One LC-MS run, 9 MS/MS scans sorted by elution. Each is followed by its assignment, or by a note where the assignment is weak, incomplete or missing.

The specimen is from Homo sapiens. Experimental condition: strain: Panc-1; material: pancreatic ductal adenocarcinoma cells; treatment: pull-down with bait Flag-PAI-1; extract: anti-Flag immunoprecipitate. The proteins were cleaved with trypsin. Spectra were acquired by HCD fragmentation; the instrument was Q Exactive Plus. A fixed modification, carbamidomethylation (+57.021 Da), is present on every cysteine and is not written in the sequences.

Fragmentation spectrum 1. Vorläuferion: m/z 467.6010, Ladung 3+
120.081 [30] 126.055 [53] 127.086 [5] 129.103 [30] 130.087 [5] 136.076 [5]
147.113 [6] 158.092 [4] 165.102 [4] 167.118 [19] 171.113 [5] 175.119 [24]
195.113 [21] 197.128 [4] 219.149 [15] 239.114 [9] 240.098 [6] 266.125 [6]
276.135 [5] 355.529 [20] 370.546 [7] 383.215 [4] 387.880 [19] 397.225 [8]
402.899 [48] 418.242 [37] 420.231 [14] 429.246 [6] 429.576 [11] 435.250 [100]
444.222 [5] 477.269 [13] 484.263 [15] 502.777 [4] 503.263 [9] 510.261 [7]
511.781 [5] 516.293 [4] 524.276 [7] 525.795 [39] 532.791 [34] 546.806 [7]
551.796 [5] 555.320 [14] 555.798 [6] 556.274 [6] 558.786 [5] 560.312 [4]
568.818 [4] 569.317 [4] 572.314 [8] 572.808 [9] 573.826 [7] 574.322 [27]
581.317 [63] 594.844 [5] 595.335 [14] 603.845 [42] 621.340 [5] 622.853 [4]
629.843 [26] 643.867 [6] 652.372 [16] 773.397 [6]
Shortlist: no peptide assigned

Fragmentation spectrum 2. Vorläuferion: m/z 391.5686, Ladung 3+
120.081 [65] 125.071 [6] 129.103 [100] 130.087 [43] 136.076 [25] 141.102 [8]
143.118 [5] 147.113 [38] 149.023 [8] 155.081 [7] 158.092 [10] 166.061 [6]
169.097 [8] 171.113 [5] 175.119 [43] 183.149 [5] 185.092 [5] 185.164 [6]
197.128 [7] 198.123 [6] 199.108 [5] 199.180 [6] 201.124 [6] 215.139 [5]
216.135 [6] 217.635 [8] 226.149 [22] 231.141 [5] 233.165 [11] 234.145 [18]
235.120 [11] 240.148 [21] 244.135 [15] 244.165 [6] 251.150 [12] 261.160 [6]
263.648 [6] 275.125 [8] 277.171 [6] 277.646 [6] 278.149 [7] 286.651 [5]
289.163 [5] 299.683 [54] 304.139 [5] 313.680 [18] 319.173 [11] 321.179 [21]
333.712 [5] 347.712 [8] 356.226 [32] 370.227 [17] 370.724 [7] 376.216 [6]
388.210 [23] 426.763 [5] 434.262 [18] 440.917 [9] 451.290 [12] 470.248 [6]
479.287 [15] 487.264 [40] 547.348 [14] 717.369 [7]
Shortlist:
  RKGHFLLSSK [99%]
Precursor error: +1.2 ppm; Source protein: E3 ubiquitin-protein ligase TRIM21 (TRIM21, P19474); Location: 365-374; Species: Homo sapiens
Ions assigned:
immonium F 120.08
y1-H2O 129.10
y1-NH3 130.09
y1 147.11
y2-H2O 216.14
y4 2+ 217.64
b4-H2O 2+ 231.14
y2 234.15
b4 2+ 240.15
b5 2+ 313.68
y3 321.18
y6 2+ 347.71
b6 2+ 370.23
b7 2+ 426.76
y4 434.26
a4 451.29
b4 479.29
y5 547.35

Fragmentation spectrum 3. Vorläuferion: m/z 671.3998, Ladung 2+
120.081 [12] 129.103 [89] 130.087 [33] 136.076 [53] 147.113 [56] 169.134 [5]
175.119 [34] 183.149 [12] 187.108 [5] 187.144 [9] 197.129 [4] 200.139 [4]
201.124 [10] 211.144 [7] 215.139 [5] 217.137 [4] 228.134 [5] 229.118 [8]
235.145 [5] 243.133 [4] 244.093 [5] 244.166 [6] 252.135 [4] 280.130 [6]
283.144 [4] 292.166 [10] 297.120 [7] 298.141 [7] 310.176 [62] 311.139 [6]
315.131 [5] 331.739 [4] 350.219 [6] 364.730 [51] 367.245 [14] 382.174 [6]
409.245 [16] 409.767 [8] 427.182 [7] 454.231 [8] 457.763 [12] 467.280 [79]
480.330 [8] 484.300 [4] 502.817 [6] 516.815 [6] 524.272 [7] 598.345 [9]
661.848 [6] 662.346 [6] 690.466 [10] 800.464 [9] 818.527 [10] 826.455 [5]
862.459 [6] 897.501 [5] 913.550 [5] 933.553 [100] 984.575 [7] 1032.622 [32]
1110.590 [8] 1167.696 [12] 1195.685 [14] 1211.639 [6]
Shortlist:
  KLTYLRGISYK [35%]
Ions assigned:
y1-H2O 129.10
y1-NH3 130.09
immonium Y 136.08
y1 147.11
y2-H2O 292.17
y2 310.18
b9 2+ 516.82
b10 2+ 598.35
b9 1032.62
a10 1167.70
b10 1195.69

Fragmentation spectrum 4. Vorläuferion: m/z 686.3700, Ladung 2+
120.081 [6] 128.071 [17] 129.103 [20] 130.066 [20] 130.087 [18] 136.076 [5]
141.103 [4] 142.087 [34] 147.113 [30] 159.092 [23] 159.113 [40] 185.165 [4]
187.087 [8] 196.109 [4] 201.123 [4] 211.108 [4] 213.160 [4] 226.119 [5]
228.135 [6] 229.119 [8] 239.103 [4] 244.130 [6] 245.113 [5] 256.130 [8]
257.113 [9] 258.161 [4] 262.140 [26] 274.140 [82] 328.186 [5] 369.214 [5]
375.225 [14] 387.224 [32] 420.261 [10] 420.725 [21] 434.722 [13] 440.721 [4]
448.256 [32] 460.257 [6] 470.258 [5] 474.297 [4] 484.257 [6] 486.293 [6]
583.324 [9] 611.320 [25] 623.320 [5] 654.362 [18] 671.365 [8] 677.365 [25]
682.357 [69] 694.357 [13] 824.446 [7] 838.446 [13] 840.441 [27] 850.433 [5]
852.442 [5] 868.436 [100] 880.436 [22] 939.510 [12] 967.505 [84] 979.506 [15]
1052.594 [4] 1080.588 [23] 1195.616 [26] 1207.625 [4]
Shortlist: none found

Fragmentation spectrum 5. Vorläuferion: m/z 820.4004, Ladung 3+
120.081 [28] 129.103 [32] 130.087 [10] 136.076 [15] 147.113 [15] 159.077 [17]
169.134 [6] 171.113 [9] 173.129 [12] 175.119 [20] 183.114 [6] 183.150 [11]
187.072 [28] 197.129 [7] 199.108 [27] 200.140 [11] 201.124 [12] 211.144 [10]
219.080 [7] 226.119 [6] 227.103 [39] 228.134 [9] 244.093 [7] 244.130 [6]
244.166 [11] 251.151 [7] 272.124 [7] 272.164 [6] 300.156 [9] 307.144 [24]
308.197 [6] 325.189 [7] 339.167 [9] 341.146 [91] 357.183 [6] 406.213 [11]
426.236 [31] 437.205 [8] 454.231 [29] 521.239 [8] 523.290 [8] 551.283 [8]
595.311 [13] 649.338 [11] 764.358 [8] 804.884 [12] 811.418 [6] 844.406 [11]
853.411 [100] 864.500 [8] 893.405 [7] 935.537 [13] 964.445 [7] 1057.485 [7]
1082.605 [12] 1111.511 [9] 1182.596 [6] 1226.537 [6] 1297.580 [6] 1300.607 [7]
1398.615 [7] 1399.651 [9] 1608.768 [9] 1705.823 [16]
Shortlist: no confident match

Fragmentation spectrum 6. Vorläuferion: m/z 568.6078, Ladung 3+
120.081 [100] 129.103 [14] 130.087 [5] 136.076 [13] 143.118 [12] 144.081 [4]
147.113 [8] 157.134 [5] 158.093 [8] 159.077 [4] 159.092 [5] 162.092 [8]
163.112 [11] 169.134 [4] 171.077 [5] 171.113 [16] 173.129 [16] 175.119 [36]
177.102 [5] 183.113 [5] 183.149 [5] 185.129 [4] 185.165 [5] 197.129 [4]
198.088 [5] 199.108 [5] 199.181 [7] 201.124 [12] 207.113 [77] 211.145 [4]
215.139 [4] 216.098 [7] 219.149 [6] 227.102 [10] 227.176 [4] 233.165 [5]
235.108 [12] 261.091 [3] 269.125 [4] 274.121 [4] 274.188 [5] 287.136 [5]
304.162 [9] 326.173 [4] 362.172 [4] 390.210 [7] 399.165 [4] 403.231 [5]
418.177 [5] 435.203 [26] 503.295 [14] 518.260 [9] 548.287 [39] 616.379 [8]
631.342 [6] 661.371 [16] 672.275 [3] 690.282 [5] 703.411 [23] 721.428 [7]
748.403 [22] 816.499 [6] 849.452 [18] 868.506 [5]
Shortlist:
  SFGGGTGSGFTSLLMER [99%]
Precursor error: +1.8 ppm
Ions assigned:
immonium F 120.08
y1-NH3 158.09
int(GT) 159.08
int(SL-CO) 173.13
y1 175.12
int(SL-H2O) 183.11
int(GGT-H2O) 198.09
int(LL-CO) 199.18
int(SL) 201.12
a2 207.11
int(GGT) 216.10
int(LL) 227.18
b2 235.11
int(ME) 261.09
b3-H2O 274.12
y2-NH3 287.14
y2 304.16
y3-NH3 418.18
y3 435.20
y4 548.29
y5 661.37
b9-H2O 690.28
y6 748.40
y7 849.45

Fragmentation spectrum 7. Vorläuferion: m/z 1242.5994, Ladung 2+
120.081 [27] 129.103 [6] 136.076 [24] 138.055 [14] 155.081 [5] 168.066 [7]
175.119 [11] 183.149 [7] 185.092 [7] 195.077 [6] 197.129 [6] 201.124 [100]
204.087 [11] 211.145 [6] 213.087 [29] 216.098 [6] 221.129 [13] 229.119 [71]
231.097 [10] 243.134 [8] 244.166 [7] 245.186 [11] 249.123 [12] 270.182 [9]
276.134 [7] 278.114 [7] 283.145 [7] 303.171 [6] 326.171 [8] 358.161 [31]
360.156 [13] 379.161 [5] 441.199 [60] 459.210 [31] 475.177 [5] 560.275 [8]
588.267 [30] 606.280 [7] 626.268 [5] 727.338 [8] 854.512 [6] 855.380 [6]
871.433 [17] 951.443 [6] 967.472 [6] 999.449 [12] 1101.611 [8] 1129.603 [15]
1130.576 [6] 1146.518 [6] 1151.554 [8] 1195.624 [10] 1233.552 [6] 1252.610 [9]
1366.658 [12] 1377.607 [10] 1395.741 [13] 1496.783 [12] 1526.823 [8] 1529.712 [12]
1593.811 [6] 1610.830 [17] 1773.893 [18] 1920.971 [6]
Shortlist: no confident match

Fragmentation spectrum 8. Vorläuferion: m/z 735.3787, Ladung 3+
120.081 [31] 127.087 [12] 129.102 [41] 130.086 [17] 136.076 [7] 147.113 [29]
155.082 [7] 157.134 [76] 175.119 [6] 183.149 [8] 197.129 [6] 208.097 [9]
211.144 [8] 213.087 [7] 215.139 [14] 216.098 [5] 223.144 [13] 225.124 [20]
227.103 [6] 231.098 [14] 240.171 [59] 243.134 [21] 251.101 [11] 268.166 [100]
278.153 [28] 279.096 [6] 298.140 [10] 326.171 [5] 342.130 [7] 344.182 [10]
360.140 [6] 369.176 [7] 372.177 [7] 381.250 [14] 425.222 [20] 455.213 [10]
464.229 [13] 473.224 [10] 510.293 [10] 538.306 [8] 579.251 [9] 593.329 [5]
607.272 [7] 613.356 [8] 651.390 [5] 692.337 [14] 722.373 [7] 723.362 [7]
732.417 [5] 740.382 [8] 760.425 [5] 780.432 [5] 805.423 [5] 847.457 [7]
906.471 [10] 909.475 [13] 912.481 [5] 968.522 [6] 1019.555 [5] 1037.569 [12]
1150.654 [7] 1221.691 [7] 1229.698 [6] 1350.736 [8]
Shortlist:
  DYTNLPEAAPLLTILDMSAR [90%]
Precursor error: -2.4 ppm; Source protein: Nucleoredoxin (NXN, Q6DKJ4); Location: 384-403; Species: Homo sapiens
Ions assigned:
immonium Y 136.08
y1 175.12
a2 251.10
b2 279.10
y4 464.23
y5 579.25
b5 607.27
y6 692.34
y7 805.42
y16-NH3 2+ 847.46
y8 906.47
y9 1019.56
y11 1229.70

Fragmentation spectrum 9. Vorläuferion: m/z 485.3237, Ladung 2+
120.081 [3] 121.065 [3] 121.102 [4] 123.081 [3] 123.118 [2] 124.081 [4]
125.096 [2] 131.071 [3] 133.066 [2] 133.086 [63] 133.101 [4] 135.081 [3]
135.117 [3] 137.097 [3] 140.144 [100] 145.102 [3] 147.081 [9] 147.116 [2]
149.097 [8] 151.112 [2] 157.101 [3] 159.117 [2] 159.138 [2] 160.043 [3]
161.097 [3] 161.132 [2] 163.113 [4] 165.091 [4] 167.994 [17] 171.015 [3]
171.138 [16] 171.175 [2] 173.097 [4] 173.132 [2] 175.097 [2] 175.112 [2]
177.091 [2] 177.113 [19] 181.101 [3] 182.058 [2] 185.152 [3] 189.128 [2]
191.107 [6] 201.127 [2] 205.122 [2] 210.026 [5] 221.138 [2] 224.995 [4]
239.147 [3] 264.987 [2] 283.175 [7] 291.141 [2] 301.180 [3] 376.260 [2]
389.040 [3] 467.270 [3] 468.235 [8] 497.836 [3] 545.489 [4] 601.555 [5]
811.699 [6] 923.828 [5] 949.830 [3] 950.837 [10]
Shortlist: unassigned